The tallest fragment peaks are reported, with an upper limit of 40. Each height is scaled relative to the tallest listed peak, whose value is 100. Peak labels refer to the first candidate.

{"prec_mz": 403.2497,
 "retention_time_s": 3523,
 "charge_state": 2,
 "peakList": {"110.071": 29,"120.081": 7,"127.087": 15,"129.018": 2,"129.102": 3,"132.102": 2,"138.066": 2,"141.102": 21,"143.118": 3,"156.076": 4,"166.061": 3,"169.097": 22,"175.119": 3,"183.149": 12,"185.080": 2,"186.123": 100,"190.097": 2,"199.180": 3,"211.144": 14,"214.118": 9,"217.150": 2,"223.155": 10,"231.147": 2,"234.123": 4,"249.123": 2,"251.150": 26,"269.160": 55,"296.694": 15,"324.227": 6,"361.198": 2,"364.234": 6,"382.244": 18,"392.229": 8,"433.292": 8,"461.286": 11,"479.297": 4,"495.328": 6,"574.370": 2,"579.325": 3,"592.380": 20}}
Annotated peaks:
175.119 → y1 +R
579.325 → y5
574.370 → b5
199.180 → a2
120.081 → immonium F
Candidate: LLFSIGR
Match confidence: good, 90%
Could also be: none close
PTMs: none; Precursor error: -1.1 ppm; Matched intensity: 4%; Bond coverage: 3 of 6; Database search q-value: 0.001; Order not fixed by the main ion series: F3-I5

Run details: In terms of species, the sample is from Drosophila melanogaster. Proteins were cut into peptides with trypsin. Spectra were recorded on Q Exactive using HCD fragmentation.